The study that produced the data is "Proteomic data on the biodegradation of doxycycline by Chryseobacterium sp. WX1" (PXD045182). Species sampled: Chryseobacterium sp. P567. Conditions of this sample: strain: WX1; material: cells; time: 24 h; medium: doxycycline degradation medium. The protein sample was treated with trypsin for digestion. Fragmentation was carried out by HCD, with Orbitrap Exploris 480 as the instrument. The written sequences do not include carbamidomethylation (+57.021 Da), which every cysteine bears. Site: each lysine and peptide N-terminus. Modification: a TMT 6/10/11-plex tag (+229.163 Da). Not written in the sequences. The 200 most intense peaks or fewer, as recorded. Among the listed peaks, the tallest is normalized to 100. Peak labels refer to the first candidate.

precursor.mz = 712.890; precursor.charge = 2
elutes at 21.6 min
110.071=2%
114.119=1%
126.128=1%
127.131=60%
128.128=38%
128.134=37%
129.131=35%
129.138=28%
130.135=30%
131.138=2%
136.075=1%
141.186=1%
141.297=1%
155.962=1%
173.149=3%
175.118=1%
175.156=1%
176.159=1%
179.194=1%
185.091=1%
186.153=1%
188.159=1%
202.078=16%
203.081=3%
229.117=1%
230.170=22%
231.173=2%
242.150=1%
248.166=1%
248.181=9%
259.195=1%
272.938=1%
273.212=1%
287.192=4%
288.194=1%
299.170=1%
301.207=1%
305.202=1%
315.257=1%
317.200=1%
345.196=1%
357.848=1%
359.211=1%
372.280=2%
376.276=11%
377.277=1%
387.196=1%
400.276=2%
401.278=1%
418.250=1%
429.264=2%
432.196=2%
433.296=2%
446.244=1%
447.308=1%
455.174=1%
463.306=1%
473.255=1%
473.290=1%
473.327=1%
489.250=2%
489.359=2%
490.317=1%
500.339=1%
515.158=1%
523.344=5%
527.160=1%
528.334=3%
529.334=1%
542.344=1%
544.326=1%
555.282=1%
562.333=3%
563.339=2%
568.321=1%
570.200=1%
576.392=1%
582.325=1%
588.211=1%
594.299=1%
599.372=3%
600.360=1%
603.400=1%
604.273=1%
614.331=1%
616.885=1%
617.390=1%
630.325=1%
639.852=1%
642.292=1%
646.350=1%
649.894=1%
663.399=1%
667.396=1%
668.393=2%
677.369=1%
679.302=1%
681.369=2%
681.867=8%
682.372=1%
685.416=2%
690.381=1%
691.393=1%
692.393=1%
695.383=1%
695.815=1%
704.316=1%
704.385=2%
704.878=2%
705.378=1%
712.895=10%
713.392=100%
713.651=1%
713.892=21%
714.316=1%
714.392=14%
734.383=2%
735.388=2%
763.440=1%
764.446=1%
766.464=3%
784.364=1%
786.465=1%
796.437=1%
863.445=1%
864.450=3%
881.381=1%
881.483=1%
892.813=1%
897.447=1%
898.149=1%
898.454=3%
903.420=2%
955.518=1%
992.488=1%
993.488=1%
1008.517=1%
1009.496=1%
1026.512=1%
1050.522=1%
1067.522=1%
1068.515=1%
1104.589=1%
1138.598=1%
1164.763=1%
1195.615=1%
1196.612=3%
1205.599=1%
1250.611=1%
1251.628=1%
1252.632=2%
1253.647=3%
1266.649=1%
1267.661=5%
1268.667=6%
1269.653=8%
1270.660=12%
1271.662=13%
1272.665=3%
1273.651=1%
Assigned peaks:
376.28  y1 +K
433.30  y2 +G
562.33  y3 +E
677.37  y4 +D
734.38  y5 +G
897.45  y6 +Y
1138.60  y8 +LQ
287.19  b1 +G
400.28  b2 +L
528.33  b3 +Q
691.39  b4 +Y
863.45  b6 +GD
992.49  b7 +E
544.33  y3-H2O
259.20  a1
372.28  a2
500.34  a3
663.40  a4
704.39  precursor-NH3²⁺
712.90  precursor²⁺
136.08  imm Y
230.17  tag ion
126.13  reporter
127.13  reporter
128.13  reporter
128.13  reporter
129.13  reporter
129.14  reporter
130.14  reporter
131.14  reporter
231.17  tag ion isotope
288.19  b1 isotope
377.28  y1 isotope
401.28  b2 isotope
529.33  b3 isotope
563.34  y3 isotope
692.39  b4 isotope
993.49  b7 isotope
Ranked matches:
1. GLQYGDEGK 99%
Molecular formula: C57[13C]8H103N13[15N]2O20 | Intensity explained: 48% | Bonds covered: 8 of 8 | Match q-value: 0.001 | Neutral mass: 1423.765 Da | Order not fixed by the main ion series: none